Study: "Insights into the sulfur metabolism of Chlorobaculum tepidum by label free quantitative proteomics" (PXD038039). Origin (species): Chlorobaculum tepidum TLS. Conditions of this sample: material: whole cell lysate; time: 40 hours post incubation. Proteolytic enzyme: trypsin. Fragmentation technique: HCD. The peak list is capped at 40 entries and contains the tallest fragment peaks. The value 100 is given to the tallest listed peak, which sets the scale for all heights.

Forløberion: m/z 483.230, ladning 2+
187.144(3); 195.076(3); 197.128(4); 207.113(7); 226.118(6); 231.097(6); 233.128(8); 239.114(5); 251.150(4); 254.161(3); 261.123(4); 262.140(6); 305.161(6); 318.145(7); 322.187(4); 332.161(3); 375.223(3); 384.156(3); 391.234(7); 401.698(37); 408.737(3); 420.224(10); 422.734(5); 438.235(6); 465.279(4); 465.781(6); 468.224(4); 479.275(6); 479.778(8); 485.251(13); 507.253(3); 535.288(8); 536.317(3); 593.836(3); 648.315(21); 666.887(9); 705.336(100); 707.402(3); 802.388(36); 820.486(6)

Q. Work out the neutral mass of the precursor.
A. Subtract 1.00728 from the m/z and multiply the result by 2: 964.445 Da.

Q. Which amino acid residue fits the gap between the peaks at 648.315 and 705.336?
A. The spacing of 57.021 matches glycine (G), whose residue mass is 57.021.

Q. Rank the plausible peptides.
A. YPGYYFR [99%]

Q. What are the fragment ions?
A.
m/z 322.19: y2 +FR
m/z 485.25: y3 +Y
m/z 648.32: y4 +Y
m/z 705.34: y5 +G
m/z 802.39: y6 +P
m/z 401.70: y6++
m/z 261.12: b2 +YP
m/z 318.15: b3 +G
m/z 305.16: y2-NH3
m/z 468.22: y3-NH3
m/z 233.13: a2
m/z 384.16: internal GYY

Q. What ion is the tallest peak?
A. The peak at m/z 705.336 is y5: the last 5 residues (GYYFR), charge 1+.

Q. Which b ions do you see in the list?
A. b2 and b3.

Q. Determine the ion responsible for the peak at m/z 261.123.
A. Assignment for m/z 261.123: b2, i.e. the first 2 residues (YP), charge 1+.